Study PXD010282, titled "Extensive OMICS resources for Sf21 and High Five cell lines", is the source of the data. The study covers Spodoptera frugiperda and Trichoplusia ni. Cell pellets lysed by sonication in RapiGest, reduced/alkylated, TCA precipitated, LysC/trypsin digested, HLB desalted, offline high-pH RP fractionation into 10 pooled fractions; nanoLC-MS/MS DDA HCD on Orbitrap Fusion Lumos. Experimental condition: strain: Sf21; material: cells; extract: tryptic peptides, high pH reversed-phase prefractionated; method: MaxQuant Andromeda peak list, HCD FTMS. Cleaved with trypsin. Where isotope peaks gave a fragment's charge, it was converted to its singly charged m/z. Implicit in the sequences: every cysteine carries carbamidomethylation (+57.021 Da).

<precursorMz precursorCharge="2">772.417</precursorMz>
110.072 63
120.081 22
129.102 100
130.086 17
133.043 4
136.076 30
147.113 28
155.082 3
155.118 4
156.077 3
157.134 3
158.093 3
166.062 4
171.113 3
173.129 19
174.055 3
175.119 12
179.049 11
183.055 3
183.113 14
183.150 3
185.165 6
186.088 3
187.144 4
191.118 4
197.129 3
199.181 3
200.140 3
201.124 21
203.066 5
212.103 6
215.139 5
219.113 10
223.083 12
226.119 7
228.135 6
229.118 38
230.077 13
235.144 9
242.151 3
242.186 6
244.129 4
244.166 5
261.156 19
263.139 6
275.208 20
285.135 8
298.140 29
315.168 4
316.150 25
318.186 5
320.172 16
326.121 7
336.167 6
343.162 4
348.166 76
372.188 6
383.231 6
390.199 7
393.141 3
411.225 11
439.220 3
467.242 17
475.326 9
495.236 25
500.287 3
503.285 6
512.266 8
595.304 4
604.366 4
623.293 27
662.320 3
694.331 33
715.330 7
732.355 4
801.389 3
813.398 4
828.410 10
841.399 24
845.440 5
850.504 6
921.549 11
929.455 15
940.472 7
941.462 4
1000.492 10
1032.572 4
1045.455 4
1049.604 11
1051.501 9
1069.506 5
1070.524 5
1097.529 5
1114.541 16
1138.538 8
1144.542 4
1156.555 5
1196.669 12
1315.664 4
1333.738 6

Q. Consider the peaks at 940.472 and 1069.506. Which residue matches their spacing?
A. Observed difference: 129.034. Matching residue: glutamate (E). Residue mass: 129.043.

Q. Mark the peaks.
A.
147.113: y_1
275.208: y_2
475.326: y_4
604.366: y_5
850.504: y_7
921.549: y_8
1049.604: y_9
1196.669: y_10
1333.738: y_11
348.166: b_3
495.236: b_4
623.293: b_5
694.331: b_6
841.399: b_7
940.472: b_8
1069.506: b_9
1156.555: b_10
129.102: y_1-18
130.086: y_1-17
1032.572: y_9-17
1051.501: b_9-18
1138.538: b_10-18
183.113: a_2
320.172: a_3
467.242: a_4
173.129: int. SL-28
191.118: int. AF-28
201.124: int. SL
219.113: int. AF
229.118: int. VE
242.186: int. LK
285.135: int. HF
298.140: int. VES-18
316.150: int. VES
512.266: int. VHFQ
110.072: imm(H)
120.081: imm(F)

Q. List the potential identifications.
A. (pyro)-QVHFQAFVESLKK (99%)

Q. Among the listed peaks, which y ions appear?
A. y1, y2, y4, y5, y7, y8, y9, y10 and y11.

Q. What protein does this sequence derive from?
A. SFRICE_025813 (LOC118264679, A0A2H1W9H6, Spodoptera frugiperda), residues 58 to 70.